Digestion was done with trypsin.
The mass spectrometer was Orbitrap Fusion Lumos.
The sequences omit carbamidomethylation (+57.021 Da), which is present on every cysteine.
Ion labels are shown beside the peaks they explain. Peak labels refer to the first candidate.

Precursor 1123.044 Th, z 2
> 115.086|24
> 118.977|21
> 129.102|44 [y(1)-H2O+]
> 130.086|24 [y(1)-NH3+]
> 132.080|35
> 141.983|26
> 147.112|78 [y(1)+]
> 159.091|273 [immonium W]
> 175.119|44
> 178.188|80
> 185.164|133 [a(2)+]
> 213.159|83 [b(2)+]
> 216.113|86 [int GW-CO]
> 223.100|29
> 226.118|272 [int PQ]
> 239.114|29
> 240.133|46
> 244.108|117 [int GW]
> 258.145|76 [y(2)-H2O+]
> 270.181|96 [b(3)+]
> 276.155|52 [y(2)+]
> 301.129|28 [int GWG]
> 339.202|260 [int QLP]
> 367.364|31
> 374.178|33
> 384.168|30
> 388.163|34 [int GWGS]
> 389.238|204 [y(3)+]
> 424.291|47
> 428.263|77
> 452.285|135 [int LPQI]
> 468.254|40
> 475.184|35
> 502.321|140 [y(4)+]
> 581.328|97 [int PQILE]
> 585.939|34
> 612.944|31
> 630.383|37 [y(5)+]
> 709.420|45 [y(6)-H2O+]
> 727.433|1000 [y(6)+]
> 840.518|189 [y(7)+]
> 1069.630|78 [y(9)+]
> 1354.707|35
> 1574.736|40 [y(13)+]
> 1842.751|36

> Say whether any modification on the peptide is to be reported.
No modifications to list.

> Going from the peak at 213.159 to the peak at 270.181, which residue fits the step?
The separation is 57.022, consistent with glycine (G) at residue mass 57.021.

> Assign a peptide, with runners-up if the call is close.
1. VLGWGSACDDDTQLPQILEK (0.99)

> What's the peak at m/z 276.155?
m/z 276.155 is y(2)+: the last 2 residues (EK), charge 1+.